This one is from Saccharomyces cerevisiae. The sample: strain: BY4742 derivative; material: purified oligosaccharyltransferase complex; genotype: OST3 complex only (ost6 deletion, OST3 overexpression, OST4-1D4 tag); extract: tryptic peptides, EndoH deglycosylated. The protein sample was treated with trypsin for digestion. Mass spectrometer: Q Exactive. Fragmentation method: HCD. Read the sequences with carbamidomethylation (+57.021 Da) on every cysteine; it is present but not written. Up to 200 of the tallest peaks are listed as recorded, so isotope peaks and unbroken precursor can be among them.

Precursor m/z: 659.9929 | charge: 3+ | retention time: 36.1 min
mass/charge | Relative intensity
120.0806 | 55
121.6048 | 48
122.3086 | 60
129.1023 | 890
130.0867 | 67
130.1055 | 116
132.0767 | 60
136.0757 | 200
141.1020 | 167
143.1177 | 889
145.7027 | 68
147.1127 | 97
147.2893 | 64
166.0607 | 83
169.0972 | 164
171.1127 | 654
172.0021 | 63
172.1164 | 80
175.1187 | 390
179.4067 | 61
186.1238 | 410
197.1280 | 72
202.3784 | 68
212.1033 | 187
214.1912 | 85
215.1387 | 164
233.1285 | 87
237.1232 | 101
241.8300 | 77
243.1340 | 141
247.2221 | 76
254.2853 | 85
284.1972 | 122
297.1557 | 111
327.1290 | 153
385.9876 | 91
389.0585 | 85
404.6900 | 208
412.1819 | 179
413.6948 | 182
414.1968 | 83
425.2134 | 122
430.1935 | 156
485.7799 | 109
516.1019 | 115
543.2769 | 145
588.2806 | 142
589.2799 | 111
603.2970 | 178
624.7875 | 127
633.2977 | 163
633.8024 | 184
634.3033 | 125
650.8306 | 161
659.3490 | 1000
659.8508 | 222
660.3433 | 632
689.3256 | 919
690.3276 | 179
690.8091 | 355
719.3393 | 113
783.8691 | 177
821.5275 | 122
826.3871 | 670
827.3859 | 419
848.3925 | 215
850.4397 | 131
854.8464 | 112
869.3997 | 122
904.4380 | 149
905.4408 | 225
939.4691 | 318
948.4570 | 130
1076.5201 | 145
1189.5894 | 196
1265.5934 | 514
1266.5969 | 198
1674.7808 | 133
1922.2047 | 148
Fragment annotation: 175.12: y1 +R; 425.21: y3 +SY; 588.28: y4 +Y; 689.33: y5 +T; 826.39: y6 +H; 413.69: y6++; 939.47: y7 +I; 1265.59: y10 +PND; 633.30: y10++; 690.81: y11++ +D; 904.44: y15++; 171.11: b2 +AV; 284.20: b3 +I; 404.69: y6-H2O++; 624.79: y10-NH3++; 143.12: a2; 186.12: int GK; 212.10: int PN; 215.14: int IE-CO; 243.13: int IE; 327.13: int DPN; 430.19: int EGKD; 136.08: Imm-Y; 172.12: b2 13C; 414.20: y6++ 13C; 589.28: y4 13C; 633.80: y10++ 13C; 634.30: y10++ 13C2; 690.33: y5 13C; 827.39: y6 13C; 1266.60: y10 13C
Plausible peptides:
* AVIEGKDPNDIHTYSYR | 0.99
Formula: C87H132N24O29 | Precursor mass error: -1.2 ppm | Intensity explained: 53% | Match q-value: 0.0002 | Protein match: Peptidyl-prolyl cis-trans isomerase CPR4 (CPR4, P25334) | Protein positions: 93-109 | Precursor neutral mass: 1976.957 Da | Residues whose order the peaks leave open: A1-V2, E4-K6, P8-D10, S15-Y16